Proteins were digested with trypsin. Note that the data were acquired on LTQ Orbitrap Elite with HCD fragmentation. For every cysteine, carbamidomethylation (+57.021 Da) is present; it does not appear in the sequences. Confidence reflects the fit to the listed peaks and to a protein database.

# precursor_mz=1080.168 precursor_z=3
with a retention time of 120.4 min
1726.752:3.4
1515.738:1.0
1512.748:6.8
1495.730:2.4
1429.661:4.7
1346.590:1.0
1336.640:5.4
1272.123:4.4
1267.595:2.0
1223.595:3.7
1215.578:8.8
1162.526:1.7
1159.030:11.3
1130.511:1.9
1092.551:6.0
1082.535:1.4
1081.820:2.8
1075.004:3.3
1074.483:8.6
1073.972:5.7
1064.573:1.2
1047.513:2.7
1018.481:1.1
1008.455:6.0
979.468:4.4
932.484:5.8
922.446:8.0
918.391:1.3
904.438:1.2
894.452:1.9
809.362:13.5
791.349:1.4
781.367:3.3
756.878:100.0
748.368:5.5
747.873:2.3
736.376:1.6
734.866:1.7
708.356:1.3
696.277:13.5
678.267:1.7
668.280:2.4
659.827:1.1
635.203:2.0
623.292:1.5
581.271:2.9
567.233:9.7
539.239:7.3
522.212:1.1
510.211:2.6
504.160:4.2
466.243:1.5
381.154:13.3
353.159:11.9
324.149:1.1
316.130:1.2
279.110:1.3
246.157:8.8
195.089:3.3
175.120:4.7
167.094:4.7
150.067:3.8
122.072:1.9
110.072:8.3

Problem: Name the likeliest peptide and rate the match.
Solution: {"GEGHWEILGIMPCMDPPRDDTAATVNEAR": "99%"}

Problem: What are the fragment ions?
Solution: 110.07 = imm(H) | 167.09 = int(GH-CO) | 175.12 = y1 | 195.09 = int(GH) | 246.16 = y2 | 316.13 = int(WE) | 324.15 = int(HW) | 353.16 = a4 | 381.15 = b4 | 466.24 = int(DPPR) | 504.16 = int(PCMD) | 510.21 = int(EGHW) | 539.24 = a5 | 567.23 = b5 | 581.27 = int(PPRDD) | 659.83 = y12(2+) | 668.28 = a6 | 678.27 = b6-H2O | 696.28 = b6 | 708.36 = y13(2+) | 747.87 = y14-H2O(2+) | 748.37 = y14-NH3(2+) | 756.88 = y14(2+) | 781.37 = a7 | 791.35 = b7-H2O | 809.36 = b7 | 894.45 = a8 | 904.44 = b8-H2O | 922.45 = b8 | 932.48 = y9 | 979.47 = b9 | 1008.46 = y18(2+) | 1047.51 = y10 | 1073.97 = y19(2+) | 1074.48 = precursor-NH3(3+) | 1092.55 = b10 | 1130.51 = y20(2+) | 1159.03 = y21(2+) | 1215.58 = y22(2+) | 1223.60 = b11 | 1272.12 = y23(2+) | 1336.64 = y24(2+) | 1495.73 = y14-NH3 | 1512.75 = y14 | 1726.75 = b15

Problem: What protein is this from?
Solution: Plasma membrane ATPase 1 (PMA1, P28877), residues 497 to 525.

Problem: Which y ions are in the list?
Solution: y1, y2, y9, y10, y12, y13, y14, y18, y19, y20, y21, y22, y23 and y24.

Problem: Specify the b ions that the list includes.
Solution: b4, b5, b6, b7, b8, b9, b10, b11 and b15.

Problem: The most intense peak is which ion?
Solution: The annotation at m/z 756.878 is y14(2+), which stands for the last 14 residues (PPRDDTAATVNEAR), charge 2+.